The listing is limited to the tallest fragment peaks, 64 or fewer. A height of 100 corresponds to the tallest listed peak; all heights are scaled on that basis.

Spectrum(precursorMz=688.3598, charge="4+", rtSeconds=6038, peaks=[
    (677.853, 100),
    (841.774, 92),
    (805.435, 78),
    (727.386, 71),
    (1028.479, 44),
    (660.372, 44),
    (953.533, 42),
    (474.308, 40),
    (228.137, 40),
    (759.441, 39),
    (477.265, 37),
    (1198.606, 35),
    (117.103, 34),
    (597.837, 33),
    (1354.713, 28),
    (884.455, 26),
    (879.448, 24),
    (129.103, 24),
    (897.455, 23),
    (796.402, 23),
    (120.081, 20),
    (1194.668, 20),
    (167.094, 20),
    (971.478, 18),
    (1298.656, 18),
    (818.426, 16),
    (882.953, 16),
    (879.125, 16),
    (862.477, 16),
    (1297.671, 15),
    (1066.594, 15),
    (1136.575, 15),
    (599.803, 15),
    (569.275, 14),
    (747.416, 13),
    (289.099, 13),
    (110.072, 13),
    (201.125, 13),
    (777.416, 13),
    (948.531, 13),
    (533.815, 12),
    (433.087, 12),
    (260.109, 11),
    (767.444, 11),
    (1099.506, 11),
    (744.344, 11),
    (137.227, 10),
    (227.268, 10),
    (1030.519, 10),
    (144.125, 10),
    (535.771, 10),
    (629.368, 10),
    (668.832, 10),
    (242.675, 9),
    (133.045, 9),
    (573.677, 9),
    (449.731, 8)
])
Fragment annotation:
677.853  y12++
841.774  y23+++
805.435  y15++
727.386  y13++
1028.479  b9
660.372  y6
953.533  y8
474.308  y4
228.137  b2
759.441  y7
477.265  y8++
1198.606  b11
597.837  y11++
1354.713  y12
884.455  y24+++
879.448  b8-H2O
897.455  b8
796.402  b7
1194.668  y11
1297.671  b12
1066.594  y9
599.803  b11++
289.099  internal C(cam)GA
110.072  H immonium
201.125  internal SL
533.815  y9++
260.109  internal VC(cam)
133.045  C(cam) immonium
Suggested sequence: VQAERPDTMLGVVC(cam)GALH(cam)VADVSLR 0.90
Mods: carbamidomethylation on C14 and carbamidomethylation on H18
Elemental formula: C116H196N36O37S2
Theoretical neutral mass: 2749.4004 Da
Mass error: +3.5 ppm
Matched intensity: 70%
Bonds covered: 15 of 24
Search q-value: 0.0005
Protein match: Acetyl-CoA carboxylase 1 (ACACA, Q13085)
Location: 621-645
Organism: Homo sapiens

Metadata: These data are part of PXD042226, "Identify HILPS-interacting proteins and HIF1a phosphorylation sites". Species: Homo sapiens. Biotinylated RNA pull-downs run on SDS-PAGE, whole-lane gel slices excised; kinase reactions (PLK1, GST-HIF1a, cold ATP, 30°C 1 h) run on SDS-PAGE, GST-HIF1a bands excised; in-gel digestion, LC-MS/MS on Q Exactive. Sample details: material: RNA pull-down eluate; treatment: bait: biotinylated antisense HILPS RNA (control). enzyme=trypsin. Which instrument and fragmentation? Q Exactive and HCD.